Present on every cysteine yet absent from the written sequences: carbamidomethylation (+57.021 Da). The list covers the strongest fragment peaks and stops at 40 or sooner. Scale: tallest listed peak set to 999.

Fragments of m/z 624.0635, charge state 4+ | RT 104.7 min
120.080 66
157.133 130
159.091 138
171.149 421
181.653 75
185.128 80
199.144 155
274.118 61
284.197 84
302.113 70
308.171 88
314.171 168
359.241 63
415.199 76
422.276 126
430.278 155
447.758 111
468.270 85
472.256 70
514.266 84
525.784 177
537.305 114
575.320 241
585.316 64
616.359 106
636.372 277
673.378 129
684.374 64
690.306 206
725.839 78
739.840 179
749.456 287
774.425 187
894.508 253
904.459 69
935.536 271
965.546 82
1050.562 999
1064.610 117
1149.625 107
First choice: AVHLKDDGM[Oxidation]HGSDVIQTGWALAR
Posterior probability: 0.90
Close rivals: -
Modifications: oxidation on M9
Share of listed intensity explained: 20%
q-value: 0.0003
Source protein: Electron transfer flavoprotein subunit beta (etfB, P9WNG7)
Location: 88-110
Organism: Mycobacterium tuberculosis
Neutral mass: 2492.225 Da
Residues whose order the peaks leave open: A1-H3, L4-D13, I15-Q16, L21-R23
Ions assigned:
120.080 66 ?
157.133 130 ?
159.091 138 immonium W
171.149 421 ?
181.653 75 ?
185.128 80 ?
199.144 155 ?
274.118 61 ?
284.197 84 ?
302.113 70 ?
308.171 88 b3
314.171 168 ?
359.241 63 y3
415.199 76 ?
422.276 126 ?
430.278 155 y4
447.758 111 ?
468.270 85 ?
472.256 70 ?
514.266 84 ?
525.784 177 ?
537.305 114 ?
575.320 241 ?
585.316 64 ?
616.359 106 y5
636.372 277 ?
673.378 129 y6
684.374 64 ?
690.306 206 b13++
725.839 78 ?
739.840 179 b14++
749.456 287 ?
774.425 187 y7
894.508 253 ?
904.459 69 ?
935.536 271 ?
965.546 82 ?
1050.562 999 ?
1064.610 117 ?
1149.625 107 ?
Apparently also in the isolation window: VVDWLVDKFK/2 at m/z 624.85, with b2 199.144, b3 314.171, y3 422.276, y4 537.305, y5 636.372, y6 749.456, y7 935.536, y8 1050.562, y9 1149.625

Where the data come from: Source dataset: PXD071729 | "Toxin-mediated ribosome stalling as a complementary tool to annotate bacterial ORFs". This one is from Mycobacterium tuberculosis H37Rv. Enzymatic digestion was performed using trypsin. Recorded on Orbitrap Eclipse.